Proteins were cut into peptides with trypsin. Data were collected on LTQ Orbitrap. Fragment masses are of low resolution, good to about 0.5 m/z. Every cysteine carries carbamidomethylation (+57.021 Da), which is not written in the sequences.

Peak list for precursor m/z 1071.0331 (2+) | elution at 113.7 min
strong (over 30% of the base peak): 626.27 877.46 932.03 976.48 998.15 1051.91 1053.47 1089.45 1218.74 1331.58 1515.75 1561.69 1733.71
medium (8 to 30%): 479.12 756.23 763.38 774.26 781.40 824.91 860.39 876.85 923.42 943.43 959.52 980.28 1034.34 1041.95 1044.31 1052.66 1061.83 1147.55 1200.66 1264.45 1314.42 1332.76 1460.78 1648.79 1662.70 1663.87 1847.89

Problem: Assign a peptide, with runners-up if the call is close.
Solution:
* YDTLSTELELVNHFANFK, 99%

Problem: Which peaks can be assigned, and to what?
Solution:
| m/z | ion |
|---|---|
| 479.12 | y4 |
| 626.27 | y5 |
| 763.38 | y6 |
| 781.40 | y13(2+) |
| 824.91 | y14(2+) |
| 860.39 | y7-NH3 |
| 877.46 | y7 |
| 923.42 | b8 |
| 932.03 | y16(2+) |
| 959.52 | y8-NH3 |
| 976.48 | y8 |
| 998.15 | b17(2+) |
| 1061.83 | precursor-H2O(2+) |
| 1089.45 | y9 |
| 1147.55 | b10-H2O |
| 1200.66 | y10-H2O |
| 1218.74 | y10 |
| 1331.58 | y11 |
| 1332.76 | y11 13C |
| 1460.78 | y12 |
| 1515.75 | b13 |
| 1561.69 | y13 |
| 1648.79 | y14 |
| 1662.70 | b14 |
| 1663.87 | b14 13C |
| 1733.71 | b15 |
| 1847.89 | b16 |

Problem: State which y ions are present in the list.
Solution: y4, y5, y6, y7, y8, y9, y10, y11, y12, y13, y14 and y16.

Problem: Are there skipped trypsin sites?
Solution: No site was missed.

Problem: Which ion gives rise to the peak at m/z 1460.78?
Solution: Assignment for m/z 1460.78: y12, i.e. the last 12 residues (ELELVNHFANFK), charge 1+.

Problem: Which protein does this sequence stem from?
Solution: AMP deaminase (AMD1, P15274), residues 787 to 804.